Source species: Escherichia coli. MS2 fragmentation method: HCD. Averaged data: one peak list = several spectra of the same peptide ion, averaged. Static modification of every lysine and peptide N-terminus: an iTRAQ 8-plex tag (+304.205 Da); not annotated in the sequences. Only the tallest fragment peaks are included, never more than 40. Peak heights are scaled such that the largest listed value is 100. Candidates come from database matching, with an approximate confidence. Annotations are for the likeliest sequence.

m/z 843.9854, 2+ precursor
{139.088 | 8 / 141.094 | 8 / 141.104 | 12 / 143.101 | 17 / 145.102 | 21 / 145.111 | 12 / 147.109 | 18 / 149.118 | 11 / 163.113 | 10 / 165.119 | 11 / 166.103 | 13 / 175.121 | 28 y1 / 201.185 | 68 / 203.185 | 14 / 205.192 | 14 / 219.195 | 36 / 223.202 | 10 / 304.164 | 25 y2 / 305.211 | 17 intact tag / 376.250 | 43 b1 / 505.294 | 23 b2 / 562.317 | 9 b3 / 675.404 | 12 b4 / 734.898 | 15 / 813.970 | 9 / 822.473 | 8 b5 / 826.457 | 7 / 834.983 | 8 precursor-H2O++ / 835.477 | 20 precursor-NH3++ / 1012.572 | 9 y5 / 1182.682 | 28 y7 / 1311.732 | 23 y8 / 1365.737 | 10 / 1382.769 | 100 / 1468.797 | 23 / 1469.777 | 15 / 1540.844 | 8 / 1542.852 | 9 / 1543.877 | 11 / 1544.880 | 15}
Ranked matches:
  AEGLFKEER 99%
Chemical formula: C61[13C]14H123N19[15N]2O22
Calculated mass: 1685.9562 Da
Explained intensity: 34%
Bond coverage: 7 of 8
Source protein: 2-amino-3-ketobutyrate coenzyme A ligase (kbl, P0AB77)
Location: 18-26
Organism: Escherichia coli
Residues whose order the peaks leave open: K6-E7